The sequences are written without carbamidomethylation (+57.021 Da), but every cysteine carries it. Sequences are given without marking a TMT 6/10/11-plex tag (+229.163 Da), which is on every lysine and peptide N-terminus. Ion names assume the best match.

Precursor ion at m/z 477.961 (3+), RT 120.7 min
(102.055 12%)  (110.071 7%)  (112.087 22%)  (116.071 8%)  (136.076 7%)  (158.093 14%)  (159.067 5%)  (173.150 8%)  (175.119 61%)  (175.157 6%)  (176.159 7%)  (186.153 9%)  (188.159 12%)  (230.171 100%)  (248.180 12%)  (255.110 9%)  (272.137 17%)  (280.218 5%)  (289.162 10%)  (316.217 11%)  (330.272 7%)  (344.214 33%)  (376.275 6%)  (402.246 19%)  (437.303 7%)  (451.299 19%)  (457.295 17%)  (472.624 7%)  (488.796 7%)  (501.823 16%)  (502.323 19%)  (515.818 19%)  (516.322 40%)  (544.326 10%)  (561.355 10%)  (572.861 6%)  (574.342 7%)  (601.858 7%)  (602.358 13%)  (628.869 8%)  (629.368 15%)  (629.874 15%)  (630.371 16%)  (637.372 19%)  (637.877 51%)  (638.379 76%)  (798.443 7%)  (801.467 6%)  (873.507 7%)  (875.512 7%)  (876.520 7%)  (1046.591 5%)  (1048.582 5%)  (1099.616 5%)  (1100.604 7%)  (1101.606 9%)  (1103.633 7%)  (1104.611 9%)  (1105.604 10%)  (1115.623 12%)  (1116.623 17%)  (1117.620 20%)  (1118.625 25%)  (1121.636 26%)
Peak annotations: 175.119 = y1+ +R; 289.162 = y2+ +N; 402.246 = y3+ +I; 344.214 = b1+ +N; 457.295 = b2+ +L; 544.326 = b3+ +S; 451.299 = b4++ +K; 515.818 = b5++ +E; 158.093 = y1-NH3+; 272.137 = y2-NH3+; 316.217 = a1+; 574.342 = int(SKE); 102.055 = imm E; 112.087 = imm R-NH3; 230.171 = intact tag
Candidate peptides: {"NLSKEINR": "99%"}
Mods: only the fixed ones | Formula: C56[13C]8H112N16[15N]2O18 | Explained intensity: 37% | Bonds covered: 7 of 7 | Protein: Ribosomal L1 domain-containing protein 1 (Rsl1d1, Q8BVY0) | Protein's organism: Mus musculus | Precursor neutral mass: 1430.861 Da

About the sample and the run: The sample analysed here came from Mus musculus. Recorded for this sample: strain: C3H/10T1/2; material: cell lysate; extract: 4xS1m aptamer RNA pulldown, RNase A eluate. The digesting enzyme was trypsin. Precursors were fragmented using HCD; instrument: LTQ Orbitrap Elite.